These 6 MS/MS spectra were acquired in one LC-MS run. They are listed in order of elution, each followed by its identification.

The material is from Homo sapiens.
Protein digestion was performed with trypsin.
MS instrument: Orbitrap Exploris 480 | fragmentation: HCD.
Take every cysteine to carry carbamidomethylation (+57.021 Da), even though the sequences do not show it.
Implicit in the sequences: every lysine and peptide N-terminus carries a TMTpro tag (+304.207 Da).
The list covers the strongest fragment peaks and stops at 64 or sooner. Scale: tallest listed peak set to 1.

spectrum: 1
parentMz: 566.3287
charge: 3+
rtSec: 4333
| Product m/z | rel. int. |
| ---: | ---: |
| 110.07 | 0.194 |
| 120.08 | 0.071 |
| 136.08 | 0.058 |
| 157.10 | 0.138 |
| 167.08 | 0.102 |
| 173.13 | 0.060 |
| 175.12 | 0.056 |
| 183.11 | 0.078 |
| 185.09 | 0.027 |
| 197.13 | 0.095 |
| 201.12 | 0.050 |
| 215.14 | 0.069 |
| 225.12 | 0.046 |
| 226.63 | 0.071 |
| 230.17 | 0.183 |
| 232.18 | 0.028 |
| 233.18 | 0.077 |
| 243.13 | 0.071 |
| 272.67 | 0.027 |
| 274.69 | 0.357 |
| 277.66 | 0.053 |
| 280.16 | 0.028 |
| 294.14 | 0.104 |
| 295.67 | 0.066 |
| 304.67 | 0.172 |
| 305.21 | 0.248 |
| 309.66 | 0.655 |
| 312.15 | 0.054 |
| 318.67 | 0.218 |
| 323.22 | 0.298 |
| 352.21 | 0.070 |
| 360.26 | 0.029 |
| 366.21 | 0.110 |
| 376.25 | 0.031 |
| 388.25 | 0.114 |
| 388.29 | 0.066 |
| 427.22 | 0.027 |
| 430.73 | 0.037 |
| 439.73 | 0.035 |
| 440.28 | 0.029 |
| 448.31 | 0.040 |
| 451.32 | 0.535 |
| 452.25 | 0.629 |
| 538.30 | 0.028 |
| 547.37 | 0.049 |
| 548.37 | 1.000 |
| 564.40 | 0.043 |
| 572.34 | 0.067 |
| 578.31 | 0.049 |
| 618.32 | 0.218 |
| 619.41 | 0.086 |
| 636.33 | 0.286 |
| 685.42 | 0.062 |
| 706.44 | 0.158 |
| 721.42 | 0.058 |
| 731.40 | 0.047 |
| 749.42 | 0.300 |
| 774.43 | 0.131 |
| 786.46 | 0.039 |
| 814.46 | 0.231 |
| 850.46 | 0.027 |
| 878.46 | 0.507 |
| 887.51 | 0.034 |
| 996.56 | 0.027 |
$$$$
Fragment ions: 451.32 -> y1 | 548.37 -> y2 | 274.69 -> y2++ | 619.41 -> y3 | 706.44 -> y4 | 452.25 -> b1 | 636.33 -> b3 | 749.42 -> b4 | 878.46 -> b5 | 572.34 -> b3-CH4SO | 618.32 -> b3-H2O | 685.42 -> b4-CH4SO | 731.40 -> b4-H2O | 814.46 -> b5-CH4SO | 721.42 -> a4 | 850.46 -> a5 | 157.10 -> PS-CO internal | 167.08 -> PS-H2O internal | 173.13 -> SL-CO internal | 183.11 -> SL-H2O internal | 185.09 -> PS internal | 201.12 -> SL internal | 215.14 -> LE-CO internal | 225.12 -> LE-H2O internal | 243.13 -> LE internal | 427.22 -> PSLE internal | 305.21 -> whole tag
Best hit: M[+15.9949]PSLEISAPK
Chance of being right: 99%
Next best: none
Calculated monoisotopic mass: 1695.9726 Da
Cleavages seen: 8 of 9
Protein: Neuroblast differentiation-associated protein AHNAK (AHNAK, Q09666)
Residues: 4906-4915
Precursor neutral mass: 1695.964 Da

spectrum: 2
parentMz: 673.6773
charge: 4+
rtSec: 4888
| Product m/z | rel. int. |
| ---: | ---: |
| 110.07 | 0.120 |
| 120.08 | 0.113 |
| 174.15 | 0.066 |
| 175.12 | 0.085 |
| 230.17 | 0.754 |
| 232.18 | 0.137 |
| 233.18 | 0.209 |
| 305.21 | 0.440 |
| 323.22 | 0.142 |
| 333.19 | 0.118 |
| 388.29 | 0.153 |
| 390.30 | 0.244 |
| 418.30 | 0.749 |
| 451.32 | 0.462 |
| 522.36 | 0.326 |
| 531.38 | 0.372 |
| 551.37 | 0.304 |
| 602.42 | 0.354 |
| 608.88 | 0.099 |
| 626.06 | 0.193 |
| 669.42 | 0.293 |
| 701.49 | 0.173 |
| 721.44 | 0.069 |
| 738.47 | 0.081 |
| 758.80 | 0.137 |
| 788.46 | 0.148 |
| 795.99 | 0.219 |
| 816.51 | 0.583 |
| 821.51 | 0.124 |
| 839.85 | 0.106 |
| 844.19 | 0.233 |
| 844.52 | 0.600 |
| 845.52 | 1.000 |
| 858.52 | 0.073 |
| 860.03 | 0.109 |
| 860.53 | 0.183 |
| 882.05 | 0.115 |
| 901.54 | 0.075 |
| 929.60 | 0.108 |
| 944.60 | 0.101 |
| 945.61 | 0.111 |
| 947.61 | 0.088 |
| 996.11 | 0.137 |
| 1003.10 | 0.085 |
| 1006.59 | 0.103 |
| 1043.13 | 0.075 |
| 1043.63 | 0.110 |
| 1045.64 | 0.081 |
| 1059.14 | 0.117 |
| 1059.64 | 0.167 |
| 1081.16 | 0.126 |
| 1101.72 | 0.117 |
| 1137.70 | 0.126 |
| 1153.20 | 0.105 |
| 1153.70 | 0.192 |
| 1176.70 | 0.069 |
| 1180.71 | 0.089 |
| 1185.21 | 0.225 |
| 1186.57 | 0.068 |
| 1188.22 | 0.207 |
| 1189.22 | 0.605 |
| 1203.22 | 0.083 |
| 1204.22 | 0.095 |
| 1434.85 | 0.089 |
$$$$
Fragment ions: 451.32 -> y1 | 522.36 -> y2 | 669.42 -> y3 | 1101.72 -> y4 | 551.37 -> y4++ | 608.88 -> y5++ | 882.05 -> y7++ | 626.06 -> y8+++ | 996.11 -> y9++ | 1045.64 -> y10++ | 1081.16 -> y11++ | 1137.70 -> y12++ | 758.80 -> y12+++ | 418.30 -> b1 | 531.38 -> b2 | 602.42 -> b3 | 701.49 -> b4 | 816.51 -> b5 | 929.60 -> b6 | 1043.63 -> b7 | 738.47 -> b8++ | 795.99 -> b9++ | 390.30 -> a1 | 120.08 -> F immonium | 305.21 -> whole tag
Best hit: IIAVDINKDKFAK
Chance of being right: 99%
Next best: none
Calculated monoisotopic mass: 2690.6841 Da
Cleavages seen: 12 of 12
Precursor neutral mass: 2690.680 Da

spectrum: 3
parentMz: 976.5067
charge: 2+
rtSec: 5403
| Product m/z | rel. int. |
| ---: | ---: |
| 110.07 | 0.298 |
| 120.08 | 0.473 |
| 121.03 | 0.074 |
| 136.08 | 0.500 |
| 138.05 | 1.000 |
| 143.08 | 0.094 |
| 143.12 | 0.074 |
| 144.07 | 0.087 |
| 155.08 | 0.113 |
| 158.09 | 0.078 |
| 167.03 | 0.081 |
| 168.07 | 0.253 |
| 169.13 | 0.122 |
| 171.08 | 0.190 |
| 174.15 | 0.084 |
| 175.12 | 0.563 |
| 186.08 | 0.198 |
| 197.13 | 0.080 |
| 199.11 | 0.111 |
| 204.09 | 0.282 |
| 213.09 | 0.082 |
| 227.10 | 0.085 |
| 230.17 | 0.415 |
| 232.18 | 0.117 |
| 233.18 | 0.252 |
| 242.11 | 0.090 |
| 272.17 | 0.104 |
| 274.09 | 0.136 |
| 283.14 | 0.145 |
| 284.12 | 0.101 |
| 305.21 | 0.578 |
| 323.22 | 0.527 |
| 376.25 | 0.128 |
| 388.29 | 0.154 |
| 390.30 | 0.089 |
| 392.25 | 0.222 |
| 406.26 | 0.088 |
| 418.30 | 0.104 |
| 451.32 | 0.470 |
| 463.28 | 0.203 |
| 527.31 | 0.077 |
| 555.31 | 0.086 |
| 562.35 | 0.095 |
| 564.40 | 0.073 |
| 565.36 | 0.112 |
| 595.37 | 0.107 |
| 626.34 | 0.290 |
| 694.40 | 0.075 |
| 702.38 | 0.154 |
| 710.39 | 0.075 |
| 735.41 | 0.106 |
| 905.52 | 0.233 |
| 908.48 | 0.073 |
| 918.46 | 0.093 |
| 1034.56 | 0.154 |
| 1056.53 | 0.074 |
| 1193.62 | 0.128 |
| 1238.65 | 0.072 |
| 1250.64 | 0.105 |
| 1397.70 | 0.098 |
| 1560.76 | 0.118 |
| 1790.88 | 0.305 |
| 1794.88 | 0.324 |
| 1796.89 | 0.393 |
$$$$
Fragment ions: 175.12 -> y1 | 735.41 -> y6 | 905.52 -> y8 | 1034.56 -> y9 | 1250.64 -> y11 | 1397.70 -> y12 | 1560.76 -> y13 | 392.25 -> b1 | 555.31 -> b2 | 702.38 -> b3 | 918.46 -> b5 | 158.09 -> y1-NH3 | 527.31 -> a2 | 120.08 -> F immonium | 136.08 -> Y immonium | 305.21 -> whole tag
Best hit: SYFSEEGIGYNIIR
Chance of being right: 99%
Next best: none
Calculated monoisotopic mass: 1951.0012 Da
Cleavages seen: 7 of 13
Protein: Lysosomal acid glucosylceramidase (GBA1, P04062)
Residues: 146-159
Precursor neutral mass: 1950.999 Da

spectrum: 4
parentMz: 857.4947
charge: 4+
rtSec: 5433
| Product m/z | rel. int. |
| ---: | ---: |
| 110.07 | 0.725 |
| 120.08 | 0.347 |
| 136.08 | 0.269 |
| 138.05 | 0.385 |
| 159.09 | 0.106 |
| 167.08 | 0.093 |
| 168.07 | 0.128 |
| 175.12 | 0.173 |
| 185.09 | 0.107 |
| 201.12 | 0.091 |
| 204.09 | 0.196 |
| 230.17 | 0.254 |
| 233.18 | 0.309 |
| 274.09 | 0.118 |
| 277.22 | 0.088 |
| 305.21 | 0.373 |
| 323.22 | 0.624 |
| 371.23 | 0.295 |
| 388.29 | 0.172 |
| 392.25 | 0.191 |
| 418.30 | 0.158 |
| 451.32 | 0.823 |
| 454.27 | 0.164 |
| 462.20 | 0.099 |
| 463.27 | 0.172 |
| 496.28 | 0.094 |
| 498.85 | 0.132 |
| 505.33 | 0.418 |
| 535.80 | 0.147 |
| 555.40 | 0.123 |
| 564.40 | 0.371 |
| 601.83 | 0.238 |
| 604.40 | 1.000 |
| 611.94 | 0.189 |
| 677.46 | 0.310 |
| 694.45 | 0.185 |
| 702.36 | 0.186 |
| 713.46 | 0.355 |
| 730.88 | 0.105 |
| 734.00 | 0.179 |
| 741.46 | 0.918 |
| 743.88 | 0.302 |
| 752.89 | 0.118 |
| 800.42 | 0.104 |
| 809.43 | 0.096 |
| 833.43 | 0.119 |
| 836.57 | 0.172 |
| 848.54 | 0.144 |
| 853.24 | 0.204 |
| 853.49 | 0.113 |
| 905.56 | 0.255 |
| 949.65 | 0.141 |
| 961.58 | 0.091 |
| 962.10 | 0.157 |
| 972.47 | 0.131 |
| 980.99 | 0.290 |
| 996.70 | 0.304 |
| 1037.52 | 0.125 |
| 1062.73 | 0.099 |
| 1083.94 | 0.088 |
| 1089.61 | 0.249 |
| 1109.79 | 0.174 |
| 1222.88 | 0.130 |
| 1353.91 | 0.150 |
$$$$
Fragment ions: 451.32 -> y1 | 564.40 -> y2 | 996.70 -> y3 | 498.85 -> y3++ | 1109.79 -> y4 | 555.40 -> y4++ | 1222.88 -> y5 | 611.94 -> y5++ | 1353.91 -> y6 | 677.46 -> y6++ | 734.00 -> y7++ | 848.54 -> y9++ | 905.56 -> y10++ | 962.10 -> y11++ | 392.25 -> b1 | 505.33 -> b2 | 604.40 -> b3 | 741.46 -> b4 | 371.23 -> b4++ | 463.27 -> b6++ | 601.83 -> b8++ | 702.36 -> b10++ | 752.89 -> b11++ | 809.43 -> b12++ | 980.99 -> b15++ | 1037.52 -> b16++ | 454.27 -> b6-H2O++ | 535.80 -> b7-H2O++ | 743.88 -> b11-H2O++ | 800.42 -> b12-H2O++ | 972.47 -> b15-NH3++ | 713.46 -> a4 | 853.24 -> prec-NH3++++ | 167.08 -> PS-H2O internal | 185.09 -> PS internal | 462.20 -> PSYN internal | 110.07 -> H immonium | 136.08 -> Y immonium | 305.21 -> whole tag | 853.49 -> prec-NH3++++ isotope
Best hit: SIVHPSYNSNTLNNDIMLIKLK
Chance of being right: 99%
Next best: none
Calculated monoisotopic mass: 3425.9526 Da
Cleavages seen: 17 of 21
Protein: Serine protease 1 (PRSS1, P00760)
Residues: 93-114
Precursor neutral mass: 3425.950 Da

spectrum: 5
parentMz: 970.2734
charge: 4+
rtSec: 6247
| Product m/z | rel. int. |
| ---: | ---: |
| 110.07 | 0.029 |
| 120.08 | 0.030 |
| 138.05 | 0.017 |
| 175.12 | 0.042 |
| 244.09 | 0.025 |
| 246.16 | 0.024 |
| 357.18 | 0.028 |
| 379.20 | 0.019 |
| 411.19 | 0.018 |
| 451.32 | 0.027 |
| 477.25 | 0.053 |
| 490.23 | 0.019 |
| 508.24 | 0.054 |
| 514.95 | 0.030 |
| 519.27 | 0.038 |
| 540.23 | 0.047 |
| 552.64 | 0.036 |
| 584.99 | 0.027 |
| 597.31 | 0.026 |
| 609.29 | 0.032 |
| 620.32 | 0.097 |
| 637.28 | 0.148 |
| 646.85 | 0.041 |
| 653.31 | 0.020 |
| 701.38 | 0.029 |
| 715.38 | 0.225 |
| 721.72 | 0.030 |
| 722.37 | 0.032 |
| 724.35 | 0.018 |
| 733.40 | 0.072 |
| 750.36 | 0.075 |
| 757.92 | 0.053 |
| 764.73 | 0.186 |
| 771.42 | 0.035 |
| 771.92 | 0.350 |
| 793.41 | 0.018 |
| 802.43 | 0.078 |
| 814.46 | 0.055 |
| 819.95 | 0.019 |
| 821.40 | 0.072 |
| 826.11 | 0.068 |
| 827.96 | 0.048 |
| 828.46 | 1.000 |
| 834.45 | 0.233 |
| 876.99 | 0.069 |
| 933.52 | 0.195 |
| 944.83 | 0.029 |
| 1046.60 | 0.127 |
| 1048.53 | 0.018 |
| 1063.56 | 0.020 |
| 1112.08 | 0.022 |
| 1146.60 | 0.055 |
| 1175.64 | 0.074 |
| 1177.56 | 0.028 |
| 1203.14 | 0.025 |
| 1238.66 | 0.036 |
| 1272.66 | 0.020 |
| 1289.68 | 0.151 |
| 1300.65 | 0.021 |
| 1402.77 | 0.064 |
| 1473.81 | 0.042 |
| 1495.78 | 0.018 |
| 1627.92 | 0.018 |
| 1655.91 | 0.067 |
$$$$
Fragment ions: 175.12 -> y1 | 246.16 -> y2 | 519.27 -> y4 | 620.32 -> y5 | 733.40 -> y6 | 834.45 -> y7 | 933.52 -> y8 | 1046.60 -> y9 | 1175.64 -> y10 | 1289.68 -> y11 | 1402.77 -> y12 | 1473.81 -> y13 | 1063.56 -> y19++ | 1112.08 -> y20++ | 597.31 -> b8++ | 646.85 -> b9++ | 715.38 -> b10++ | 477.25 -> b10+++ | 771.92 -> b11++ | 514.95 -> b11+++ | 1655.91 -> b12 | 828.46 -> b12++ | 552.64 -> b12+++ | 876.99 -> b13++ | 584.99 -> b13+++ | 721.72 -> b17+++ | 1146.60 -> b18++ | 764.73 -> b18+++ | 1203.14 -> b19++ | 802.43 -> b19+++ | 1238.66 -> b20++ | 826.11 -> b20+++ | 944.83 -> b23+++ | 1272.66 -> y11-NH3 | 819.95 -> b12-NH3++ | 1627.92 -> a12 | 244.09 -> NE internal | 357.18 -> LNE internal | 379.20 -> PPPS internal | 411.19 -> PPSE internal | 508.24 -> PPPSE internal | 540.23 -> PPSEE internal | 637.28 -> PPPSEE internal | 653.31 -> PPSEEL internal | 110.07 -> H immonium | 120.08 -> F immonium
Best hit: SGNTFRPEVHLLPPPSEELALNELVTLTCLAR
Chance of being right: 99%
Next best: none
Calculated monoisotopic mass: 3877.0732 Da
Cleavages seen: 20 of 31
Precursor neutral mass: 3877.064 Da

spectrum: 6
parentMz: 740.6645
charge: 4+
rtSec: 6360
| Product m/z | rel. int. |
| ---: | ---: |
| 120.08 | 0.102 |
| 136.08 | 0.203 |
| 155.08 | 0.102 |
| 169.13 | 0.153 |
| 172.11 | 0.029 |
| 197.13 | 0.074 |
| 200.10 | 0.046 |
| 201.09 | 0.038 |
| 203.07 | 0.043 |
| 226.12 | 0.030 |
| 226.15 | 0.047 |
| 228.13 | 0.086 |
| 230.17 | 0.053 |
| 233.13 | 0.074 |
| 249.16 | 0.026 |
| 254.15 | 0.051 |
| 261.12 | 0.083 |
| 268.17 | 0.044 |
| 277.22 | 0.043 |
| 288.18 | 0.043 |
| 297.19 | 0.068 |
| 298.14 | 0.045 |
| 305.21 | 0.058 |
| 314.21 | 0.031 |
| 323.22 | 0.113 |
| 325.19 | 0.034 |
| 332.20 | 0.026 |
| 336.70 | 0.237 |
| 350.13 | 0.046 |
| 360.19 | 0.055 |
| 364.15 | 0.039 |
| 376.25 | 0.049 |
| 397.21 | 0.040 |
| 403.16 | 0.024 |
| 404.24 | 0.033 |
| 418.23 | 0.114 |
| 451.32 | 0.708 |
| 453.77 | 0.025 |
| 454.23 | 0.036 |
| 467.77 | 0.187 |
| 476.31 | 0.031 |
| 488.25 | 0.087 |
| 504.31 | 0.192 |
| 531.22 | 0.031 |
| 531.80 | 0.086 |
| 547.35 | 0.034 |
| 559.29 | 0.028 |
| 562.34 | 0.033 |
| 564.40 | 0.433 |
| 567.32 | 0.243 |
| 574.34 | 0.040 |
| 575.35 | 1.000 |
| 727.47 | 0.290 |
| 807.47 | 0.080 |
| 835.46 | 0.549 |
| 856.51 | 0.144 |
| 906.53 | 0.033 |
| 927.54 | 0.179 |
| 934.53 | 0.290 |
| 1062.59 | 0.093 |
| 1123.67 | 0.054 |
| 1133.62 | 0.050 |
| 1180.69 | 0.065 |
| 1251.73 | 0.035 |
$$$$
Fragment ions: 451.32 -> y1 | 564.40 -> y2 | 727.47 -> y3 | 856.51 -> y4 | 927.54 -> y5 | 1123.67 -> y7 | 562.34 -> y7++ | 1180.69 -> y8 | 1251.73 -> y9 | 376.25 -> b1 | 504.31 -> b3 | 575.35 -> b4 | 835.46 -> b6 | 934.53 -> b7 | 1062.59 -> b8 | 1133.62 -> b9 | 476.31 -> a3 | 547.35 -> a4 | 807.47 -> a6 | 906.53 -> a7 | 155.08 -> GP internal | 169.13 -> PV-CO internal | 172.11 -> QA-CO internal | 197.13 -> PV internal | 200.10 -> QA internal | 201.09 -> AE internal | 203.07 -> DS internal | 226.12 -> AGP internal | 228.13 -> VQ internal | 233.13 -> PY-CO internal | 254.15 -> GPV internal | 261.12 -> PY internal | 268.17 -> PVA internal | 314.21 -> SLL internal | 325.19 -> AGPV internal | 350.13 -> FDS internal | 360.19 -> PYV internal | 364.15 -> AEY internal | 397.21 -> PVAE internal | 488.25 -> PYVQ internal | 559.29 -> PYVQA internal | 120.08 -> F immonium | 136.08 -> Y immonium | 305.21 -> whole tag
Best hit: AGAAPYVQAFDSLLAGPVAEYLK
Chance of being right: 99%
Next best: none
Calculated monoisotopic mass: 2958.6352 Da
Cleavages seen: 15 of 22
Protein: Adenylyl cyclase-associated protein 1 (CAP1, Q01518)
Residues: 38-60
Precursor neutral mass: 2958.629 Da